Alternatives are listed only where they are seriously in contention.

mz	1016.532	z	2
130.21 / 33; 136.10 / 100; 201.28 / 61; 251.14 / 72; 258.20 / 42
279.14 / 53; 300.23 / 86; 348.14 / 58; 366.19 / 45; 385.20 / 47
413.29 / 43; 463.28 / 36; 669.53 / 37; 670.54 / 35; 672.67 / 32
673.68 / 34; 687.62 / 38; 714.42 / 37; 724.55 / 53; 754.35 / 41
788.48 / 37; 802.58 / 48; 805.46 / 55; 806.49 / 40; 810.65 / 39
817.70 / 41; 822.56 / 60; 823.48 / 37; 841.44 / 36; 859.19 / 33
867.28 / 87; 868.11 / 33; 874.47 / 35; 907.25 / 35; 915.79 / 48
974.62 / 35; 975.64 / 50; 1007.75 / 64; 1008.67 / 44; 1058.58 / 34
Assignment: AEVIMNYHVGETVLSLQK via the M+1 peak (prob. 20%); else AEVIMN(deam)YHVGETVLSLQK (prob. 20%)
A deamidated peptide is hard to tell from a heavier isotope of the unmodified one.
Peaks accounted for (top candidate): 687.62 (y(6)) | 788.48 (y(7)) | 974.62 (y(9)) | 201.28 (b(2)) | 300.23 (b(3)) | 413.29 (b(4)) | 136.10 (imm Y)

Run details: The specimen is from Homo sapiens. Conditions of this sample: strain: HEK-293T/17; material: cells, whole-cell extract; extract: streptavidin affinity purification, on-bead tryptic digest. enzyme=trypsin. The measurements used Orbitrap Fusion as the mass spectrometer and HCD for fragmentation. Fragments were measured at unit resolution, so match them within 0.5 m/z.